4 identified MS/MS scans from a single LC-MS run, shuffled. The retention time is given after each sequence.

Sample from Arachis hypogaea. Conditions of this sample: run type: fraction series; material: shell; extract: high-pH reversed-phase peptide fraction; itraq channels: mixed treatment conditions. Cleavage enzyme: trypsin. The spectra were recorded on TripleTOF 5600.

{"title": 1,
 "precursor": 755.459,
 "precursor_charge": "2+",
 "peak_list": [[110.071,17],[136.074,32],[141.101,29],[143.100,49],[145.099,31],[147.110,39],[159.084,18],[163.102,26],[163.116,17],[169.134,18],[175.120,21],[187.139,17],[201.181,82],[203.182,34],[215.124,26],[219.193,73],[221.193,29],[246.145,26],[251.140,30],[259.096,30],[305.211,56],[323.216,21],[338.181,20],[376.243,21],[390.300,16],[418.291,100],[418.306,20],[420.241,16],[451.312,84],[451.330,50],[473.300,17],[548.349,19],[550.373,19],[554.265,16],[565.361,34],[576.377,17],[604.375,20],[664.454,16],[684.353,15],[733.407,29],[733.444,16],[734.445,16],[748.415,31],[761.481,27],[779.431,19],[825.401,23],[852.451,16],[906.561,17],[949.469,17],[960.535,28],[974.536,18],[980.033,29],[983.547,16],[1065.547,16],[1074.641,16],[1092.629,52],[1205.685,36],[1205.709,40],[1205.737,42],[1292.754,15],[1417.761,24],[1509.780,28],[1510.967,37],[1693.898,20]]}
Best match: (+304.21)-LWEINVK(+304.21)
Confidence in the match: good
Annotation: 451.312 is y1, 550.373 is y2, 906.561 is y5, 1092.629 is y6, 418.291 is b1, 604.375 is b2, 733.407 is b3, 960.535 is b5, 1074.641 is y6-H2O, 390.300 is a1, 576.377 is a2, 305.211 is intact tag
tR = 29.6 min

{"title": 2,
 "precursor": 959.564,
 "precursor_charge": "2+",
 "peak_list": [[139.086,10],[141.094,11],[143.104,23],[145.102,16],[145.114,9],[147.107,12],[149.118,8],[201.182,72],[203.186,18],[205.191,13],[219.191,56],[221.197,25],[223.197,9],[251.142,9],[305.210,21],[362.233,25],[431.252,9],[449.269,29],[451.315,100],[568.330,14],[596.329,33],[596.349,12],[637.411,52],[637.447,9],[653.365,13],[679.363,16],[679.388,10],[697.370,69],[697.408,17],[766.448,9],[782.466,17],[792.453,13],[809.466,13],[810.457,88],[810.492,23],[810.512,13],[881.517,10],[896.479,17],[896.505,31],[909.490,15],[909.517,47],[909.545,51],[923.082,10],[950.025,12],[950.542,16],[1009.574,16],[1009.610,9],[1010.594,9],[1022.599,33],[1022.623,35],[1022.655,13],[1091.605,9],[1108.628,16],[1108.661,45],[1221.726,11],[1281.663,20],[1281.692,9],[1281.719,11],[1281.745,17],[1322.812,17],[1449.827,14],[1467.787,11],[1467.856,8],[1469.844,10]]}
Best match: (+304.21)-GSFTIVLSGDSVK(+304.21)
Confidence in the match: firm
Annotation: 451.315 is y1, 637.411 is y3, 809.466 is y5, 896.505 is y6, 1009.574 is y7, 1108.661 is y8, 1221.726 is y9, 1469.844 is y11, 362.233 is b1, 449.269 is b2, 596.329 is b3, 697.370 is b4, 810.457 is b5, 909.545 is b6, 1022.623 is b7, 1281.692 is b10, 1467.787 is b12, 1091.605 is y8-NH3, 431.252 is b2-H2O, 679.363 is b4-H2O, 792.453 is b5-H2O, 568.330 is a3, 782.466 is a5, 950.542 is prec-H2O++, 305.210 is intact tag
tR = 27.6 min

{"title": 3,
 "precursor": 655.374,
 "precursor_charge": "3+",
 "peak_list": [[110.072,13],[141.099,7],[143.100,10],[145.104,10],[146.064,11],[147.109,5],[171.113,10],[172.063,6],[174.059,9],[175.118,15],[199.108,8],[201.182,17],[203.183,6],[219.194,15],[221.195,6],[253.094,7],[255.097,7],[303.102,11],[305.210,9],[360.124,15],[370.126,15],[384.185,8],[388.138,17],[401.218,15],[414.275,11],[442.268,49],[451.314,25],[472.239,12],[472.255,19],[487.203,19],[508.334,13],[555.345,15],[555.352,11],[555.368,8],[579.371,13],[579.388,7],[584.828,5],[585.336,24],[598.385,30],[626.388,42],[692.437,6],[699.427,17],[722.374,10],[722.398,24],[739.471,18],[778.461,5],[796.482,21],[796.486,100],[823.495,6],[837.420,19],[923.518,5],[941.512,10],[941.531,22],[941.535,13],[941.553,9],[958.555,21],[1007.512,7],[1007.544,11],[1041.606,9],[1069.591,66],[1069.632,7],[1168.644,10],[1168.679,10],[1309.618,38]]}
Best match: (+304.21)-HLALSDQVPTFK(+304.21)
Confidence in the match: firm
Annotation: 451.314 is y1, 598.385 is y2, 699.427 is y3, 796.486 is y4, 442.268 is b1, 555.352 is b2, 626.388 is b3, 739.471 is b4, 941.535 is b6, 1069.591 is b7, 1168.679 is b8, 584.828 is b8++, 778.461 is y4-H2O, 923.518 is b6-H2O, 414.275 is a1, 171.113 is int(PT-CO), 199.108 is int(PT), 110.072 is imm. H, 305.210 is intact tag
tR = 21.3 min

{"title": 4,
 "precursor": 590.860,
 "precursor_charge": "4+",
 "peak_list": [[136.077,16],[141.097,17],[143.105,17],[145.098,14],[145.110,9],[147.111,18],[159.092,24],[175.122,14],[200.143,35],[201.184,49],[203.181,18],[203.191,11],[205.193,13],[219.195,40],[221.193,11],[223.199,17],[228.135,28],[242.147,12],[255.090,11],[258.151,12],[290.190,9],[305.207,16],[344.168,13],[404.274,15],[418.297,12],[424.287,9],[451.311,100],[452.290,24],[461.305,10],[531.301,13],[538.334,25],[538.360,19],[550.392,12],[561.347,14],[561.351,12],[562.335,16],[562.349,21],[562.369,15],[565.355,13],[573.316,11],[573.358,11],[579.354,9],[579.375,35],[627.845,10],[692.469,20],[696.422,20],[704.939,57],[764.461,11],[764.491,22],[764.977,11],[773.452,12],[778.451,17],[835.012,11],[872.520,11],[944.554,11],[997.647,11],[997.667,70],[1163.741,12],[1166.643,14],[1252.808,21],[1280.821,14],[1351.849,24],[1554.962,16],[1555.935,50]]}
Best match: (+304.21)-FLK(+304.21)PSVAGFLLQK(+304.21)
Confidence in the match: firm
Annotation: 451.311 is y1, 579.375 is y2, 290.190 is y2++, 692.469 is y3, 565.355 is b2, 997.667 is b3, 1280.821 is b6, 1351.849 is b7, 704.939 is b8++, 1555.935 is b9, 835.012 is b10++, 562.349 is y2-NH3, 1163.741 is b5-H2O, 696.422 is b8-NH3++, 424.287 is a1, 228.135 is int(VAG)
tR = 39.4 min